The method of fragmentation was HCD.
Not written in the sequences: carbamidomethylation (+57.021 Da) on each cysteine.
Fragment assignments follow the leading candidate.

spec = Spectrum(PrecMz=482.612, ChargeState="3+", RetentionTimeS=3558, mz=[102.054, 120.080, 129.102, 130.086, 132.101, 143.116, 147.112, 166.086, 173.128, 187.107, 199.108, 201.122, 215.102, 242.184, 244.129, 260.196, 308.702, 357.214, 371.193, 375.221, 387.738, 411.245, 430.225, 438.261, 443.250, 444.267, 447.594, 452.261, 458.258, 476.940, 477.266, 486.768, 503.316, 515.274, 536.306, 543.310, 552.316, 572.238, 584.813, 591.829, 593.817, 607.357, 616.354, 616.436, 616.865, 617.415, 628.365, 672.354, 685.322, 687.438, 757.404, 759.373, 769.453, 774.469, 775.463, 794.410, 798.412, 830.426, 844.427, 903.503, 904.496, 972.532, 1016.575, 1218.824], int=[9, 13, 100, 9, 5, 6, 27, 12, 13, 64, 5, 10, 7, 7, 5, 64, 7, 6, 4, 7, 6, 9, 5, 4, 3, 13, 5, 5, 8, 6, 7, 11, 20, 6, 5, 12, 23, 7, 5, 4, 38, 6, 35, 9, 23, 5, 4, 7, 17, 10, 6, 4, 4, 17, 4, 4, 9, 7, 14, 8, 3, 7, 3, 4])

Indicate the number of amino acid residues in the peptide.
A total of 13 residues.

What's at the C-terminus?
Lysine, written K.

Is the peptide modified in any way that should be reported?
No reportable modification.

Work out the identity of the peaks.
- imm(E), 102.054
- y1-H2O, 129.102
- y1-NH3, 130.086
- y1, 147.112
- SL-CO internal, 173.128
- a2, 187.107
- SL internal, 201.122
- b2, 215.102
- y2-H2O, 242.184
- KD internal, 244.129
- y2, 260.196
- y5^2, 308.702
- y3-H2O, 357.214
- b7-H2O^2, 371.193
- y3, 375.221
- y7^2, 387.738
- y11^3, 411.245
- b4, 430.225
- y8-H2O^2, 443.250
- y12^3, 444.267
- y8^2, 452.261
- KSLE internal, 458.258
- y4, 503.316
- b10^2, 536.306
- b5, 543.310
- y10^2, 552.316
- b11-H2O^2, 584.813
- b11^2, 593.817
- y11-H2O^2, 607.357
- b6, 672.354
- y6, 687.438
- y7, 774.469
- b8, 830.426
- y8, 903.503

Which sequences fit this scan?
DVKSLESALKDLK
Confidence: firm, 99%